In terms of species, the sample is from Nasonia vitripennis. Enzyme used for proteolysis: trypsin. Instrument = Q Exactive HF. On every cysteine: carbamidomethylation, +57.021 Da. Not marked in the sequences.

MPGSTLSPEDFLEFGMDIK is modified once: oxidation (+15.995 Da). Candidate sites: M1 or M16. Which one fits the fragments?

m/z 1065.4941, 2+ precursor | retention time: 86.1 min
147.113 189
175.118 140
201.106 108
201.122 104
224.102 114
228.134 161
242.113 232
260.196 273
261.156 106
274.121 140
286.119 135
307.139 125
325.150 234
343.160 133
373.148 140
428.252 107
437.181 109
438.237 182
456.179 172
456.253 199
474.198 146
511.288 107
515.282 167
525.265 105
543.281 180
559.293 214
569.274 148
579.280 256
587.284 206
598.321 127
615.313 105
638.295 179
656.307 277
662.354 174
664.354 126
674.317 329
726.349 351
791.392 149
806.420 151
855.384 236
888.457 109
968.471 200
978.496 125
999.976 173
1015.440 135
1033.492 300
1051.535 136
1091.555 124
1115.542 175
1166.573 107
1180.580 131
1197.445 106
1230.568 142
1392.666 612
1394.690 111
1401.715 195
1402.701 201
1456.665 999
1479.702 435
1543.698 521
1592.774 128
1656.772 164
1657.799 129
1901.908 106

Assigned site M16: MPGSTLSPEDFLEFGM[+15.9949]DIK. Modification at M16 explains y_6 at 726.349, y_12 at 1456.665 and y_13 at 1543.698; modification at M1 does not.

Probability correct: 0.99
Assignments:
* 147.113 = y_1
* 201.106 = a_2
* 201.122 = int(LS)
* 224.102 = int(PGS-H2O)
* 242.113 = int(PGS)
* 260.196 = y_2
* 286.119 = b_3
* 343.160 = int(PGST)
* 373.148 = b_4
* 474.198 = b_5
* 515.282 = y_5-CH4SO
* 559.293 = a_6
* 569.274 = b_6-H2O
* 579.280 = y_5
* 587.284 = b_6
* 656.307 = b_7-H2O
* 662.354 = y_6-CH4SO
* 674.317 = b_7
* 726.349 = y_6
* 791.392 = y_7-CH4SO
* 855.384 = y_7
* 968.471 = y_8
* 999.976 = y_18^2
* 1015.440 = b_10
* 1033.492 = precursor-CH4SO^2
* 1115.542 = y_9
* 1166.573 = y_10-CH4SO
* 1230.568 = y_10
* 1392.666 = y_12-CH4SO
* 1456.665 = y_12
* 1479.702 = y_13-CH4SO
* 1543.698 = y_13
* 1592.774 = y_14-CH4SO
* 1656.772 = y_14